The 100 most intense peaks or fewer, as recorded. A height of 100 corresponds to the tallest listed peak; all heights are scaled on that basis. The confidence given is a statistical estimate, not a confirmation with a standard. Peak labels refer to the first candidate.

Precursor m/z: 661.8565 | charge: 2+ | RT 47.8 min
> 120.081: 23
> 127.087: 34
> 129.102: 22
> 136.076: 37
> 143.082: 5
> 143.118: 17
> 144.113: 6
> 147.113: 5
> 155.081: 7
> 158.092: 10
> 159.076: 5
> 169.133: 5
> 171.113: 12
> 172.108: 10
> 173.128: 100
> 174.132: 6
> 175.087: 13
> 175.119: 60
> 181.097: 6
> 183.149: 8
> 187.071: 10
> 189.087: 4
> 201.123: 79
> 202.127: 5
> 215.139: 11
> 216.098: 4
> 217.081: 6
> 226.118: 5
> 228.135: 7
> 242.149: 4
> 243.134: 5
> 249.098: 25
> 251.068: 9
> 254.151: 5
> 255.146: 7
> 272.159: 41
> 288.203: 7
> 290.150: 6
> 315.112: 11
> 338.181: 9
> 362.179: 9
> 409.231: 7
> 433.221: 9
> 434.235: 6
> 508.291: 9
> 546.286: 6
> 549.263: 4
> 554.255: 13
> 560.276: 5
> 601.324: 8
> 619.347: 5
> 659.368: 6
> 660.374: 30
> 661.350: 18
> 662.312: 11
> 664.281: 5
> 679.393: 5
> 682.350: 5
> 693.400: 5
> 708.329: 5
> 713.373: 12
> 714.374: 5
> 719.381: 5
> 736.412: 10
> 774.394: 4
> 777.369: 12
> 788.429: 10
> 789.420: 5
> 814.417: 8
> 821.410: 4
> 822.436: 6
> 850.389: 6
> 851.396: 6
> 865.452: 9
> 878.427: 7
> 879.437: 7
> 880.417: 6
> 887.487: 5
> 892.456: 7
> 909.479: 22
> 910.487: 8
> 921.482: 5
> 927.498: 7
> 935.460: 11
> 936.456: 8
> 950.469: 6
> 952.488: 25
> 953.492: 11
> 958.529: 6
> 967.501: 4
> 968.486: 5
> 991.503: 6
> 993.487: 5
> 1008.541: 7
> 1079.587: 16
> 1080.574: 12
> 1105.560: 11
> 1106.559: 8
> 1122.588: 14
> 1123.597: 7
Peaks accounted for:
Y immonium	136.076
int. VA-CO	143.118
y1-NH3	158.092
int. EG-CO	159.076
int. VA	171.113
a2	173.128
a2+i	174.132
y1	175.119
int. EG	187.071
int. SE-CO	189.087
b2	201.123
b2+i	202.127
int. SE	217.081
b3-H2O	254.151
b3	272.159
y2	288.203
y3-NH3	434.235
y4	508.291
y5	679.393
y6-NH3	719.381
y6	736.412
y7	865.452
y8-NH3	935.460
y8-NH3+i	936.456
y8	952.488
y8+i	953.492
y10-NH3	1105.560
y10-NH3+i	1106.559
y10	1122.588
y10+i	1123.597
Likeliest peptide: TVAVSEGK(carb)GYLR
Estimated confidence: strong
Chemical formula: C57H95N17O19
Calculated monoisotopic mass: 1321.6990 Da
Precursor error: -0.4 ppm
Backbone bonds with an ion: 9 of 11
Protein's organism: Salpingoeca rosetta
Observed mass: 1321.698 Da
Stretches of unproven order: T1-V2, G9-Y10

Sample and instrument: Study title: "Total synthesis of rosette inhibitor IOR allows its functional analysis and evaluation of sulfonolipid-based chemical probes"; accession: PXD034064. The protein sample was treated with trypsin for digestion.